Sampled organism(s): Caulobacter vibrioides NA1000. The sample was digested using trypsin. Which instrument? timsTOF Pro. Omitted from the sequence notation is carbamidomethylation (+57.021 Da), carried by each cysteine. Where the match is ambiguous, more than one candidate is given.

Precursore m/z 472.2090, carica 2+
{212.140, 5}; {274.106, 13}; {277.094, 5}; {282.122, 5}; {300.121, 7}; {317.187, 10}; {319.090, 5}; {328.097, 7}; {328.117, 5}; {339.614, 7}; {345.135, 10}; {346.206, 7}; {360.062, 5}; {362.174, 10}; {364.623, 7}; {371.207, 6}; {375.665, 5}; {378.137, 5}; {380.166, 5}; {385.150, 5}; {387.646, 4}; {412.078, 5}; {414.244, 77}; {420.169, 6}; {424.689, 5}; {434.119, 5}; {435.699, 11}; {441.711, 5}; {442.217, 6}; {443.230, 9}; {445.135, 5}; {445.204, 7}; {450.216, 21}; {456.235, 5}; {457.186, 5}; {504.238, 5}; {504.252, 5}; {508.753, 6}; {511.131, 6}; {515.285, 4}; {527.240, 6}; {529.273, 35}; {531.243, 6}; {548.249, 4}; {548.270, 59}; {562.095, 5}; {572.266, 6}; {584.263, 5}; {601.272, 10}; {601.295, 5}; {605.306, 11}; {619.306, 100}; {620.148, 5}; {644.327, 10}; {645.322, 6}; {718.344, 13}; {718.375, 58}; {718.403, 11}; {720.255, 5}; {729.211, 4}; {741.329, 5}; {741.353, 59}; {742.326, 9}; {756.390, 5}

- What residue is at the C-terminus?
  Arginine (R)

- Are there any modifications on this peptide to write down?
  No, nothing to report.

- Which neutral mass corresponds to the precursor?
  With 1.00728 as the proton mass, (m/z − 1.00728) × 2 = 942.403 Da.

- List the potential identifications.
  1. SDPDDPAAR [secure]

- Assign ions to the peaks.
  300.121 b(3), 317.187 y(3), 328.117 DPD internal, 362.174 y(7)-H2O^2, 414.244 y(4), 529.273 y(5), 741.353 y(7)

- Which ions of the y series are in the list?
  y3, y4, y5 and y7.

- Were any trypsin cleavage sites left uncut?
  Zero missed sites.

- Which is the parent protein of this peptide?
  histidine kinase (cenK, A0A0H3C509), residues 219 to 227.

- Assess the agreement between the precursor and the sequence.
  -0.9 ppm, based on a calculated m/z of 472.2094.